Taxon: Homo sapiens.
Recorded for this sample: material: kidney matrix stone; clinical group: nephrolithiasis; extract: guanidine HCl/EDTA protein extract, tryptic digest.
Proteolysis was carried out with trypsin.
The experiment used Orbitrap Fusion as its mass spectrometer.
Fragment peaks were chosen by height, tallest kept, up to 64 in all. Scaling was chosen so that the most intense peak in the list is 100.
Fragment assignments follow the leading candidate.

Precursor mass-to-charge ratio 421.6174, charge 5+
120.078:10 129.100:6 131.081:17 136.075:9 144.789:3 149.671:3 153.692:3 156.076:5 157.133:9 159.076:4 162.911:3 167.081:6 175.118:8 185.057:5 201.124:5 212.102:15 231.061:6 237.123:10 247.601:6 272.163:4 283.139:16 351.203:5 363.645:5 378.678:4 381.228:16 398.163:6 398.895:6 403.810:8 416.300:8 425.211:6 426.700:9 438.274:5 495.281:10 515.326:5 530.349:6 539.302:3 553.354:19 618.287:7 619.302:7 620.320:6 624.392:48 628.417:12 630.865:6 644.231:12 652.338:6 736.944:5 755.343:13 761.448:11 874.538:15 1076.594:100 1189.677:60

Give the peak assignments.
131.08 is internal SA-CO, 159.08 is internal SA, 175.12 is y1, 201.12 is internal LS, 212.10 is internal PN, 231.06 is b2, 283.14 is internal PNA, 381.23 is y6++, 416.30 is y3, 495.28 is y8++, 553.35 is y4, 624.39 is y5, 630.87 is y11++, 644.23 is b6, 761.45 is y6, 874.54 is y7, 1076.59 is y9, 1189.68 is y10

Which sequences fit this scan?
DDMPNALSALSDLHAHKLR
Posterior probability: 0.99

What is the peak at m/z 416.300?
At m/z 416.300: y3, corresponding to the last 3 residues (KLR), charge 1+.

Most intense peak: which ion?
m/z 1076.594 corresponds to y9, i.e. the last 9 residues (SDLHAHKLR), charge 1+.

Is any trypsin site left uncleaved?
Total missed: 1 (after K17).